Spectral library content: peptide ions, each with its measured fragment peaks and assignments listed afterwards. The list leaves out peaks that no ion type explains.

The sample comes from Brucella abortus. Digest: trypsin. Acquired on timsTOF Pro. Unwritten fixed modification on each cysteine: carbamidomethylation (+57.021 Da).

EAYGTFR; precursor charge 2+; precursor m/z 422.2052
305.155	6	y2-NH3
322.140	3	int(YGT)
322.188	14	y2
406.209	3	y3-NH3
463.232	13	y4-NH3
480.257	100	y4
625.307	10	y5-H2O
626.290	9	y5-NH3
643.322	40	y5
714.364	29	y6
Match confidence: 99%

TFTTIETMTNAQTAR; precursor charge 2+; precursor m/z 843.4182
433.210	90	b4-H2O
451.221	7	b4
475.261	18	y4
528.282	59	y5-H2O
546.297	72	y5
564.309	10	b5
659.825	20	y12-H2O++
660.347	10	y6
675.341	34	b6-H2O
693.344	25	b6
710.847	9	y13-NH3++
761.388	100	y7
834.404	8	precursor-H2O++
834.907	19	precursor-NH3++
875.391	11	y8-NH3
892.434	48	y8
993.478	75	y9
1122.521	86	y10
1235.613	17	y11
Match confidence: 99%